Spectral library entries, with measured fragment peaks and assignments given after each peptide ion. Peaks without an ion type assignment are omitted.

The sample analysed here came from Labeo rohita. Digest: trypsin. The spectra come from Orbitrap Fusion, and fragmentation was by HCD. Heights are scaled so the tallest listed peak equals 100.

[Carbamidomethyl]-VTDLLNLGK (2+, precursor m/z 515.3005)
	129.101 <100> (a_1)
	130.085 <3> (y_1-17)
	147.111 <8> (y_1)
	204.132 <7> (y_2)
	230.148 <8> (a_2)
	240.133 <4> (b_2-18)
	258.143 <7> (b_2)
	317.216 <10> (y_3)
	330.163 <5> (TDL internal)
	341.216 <10> (LLN internal)
	342.201 <2> (DLL internal)
	355.160 <4> (b_3-18)
	373.169 <5> (b_3)
	414.231 <4> (y_4-17)
	431.257 <12> (y_4)
	456.241 <6> (DLLN internal)
	544.340 <11> (y_5)
	657.422 <12> (y_6)
	772.447 <29> (y_7)
	873.491 <33> (y_8)
Conf.: fairly high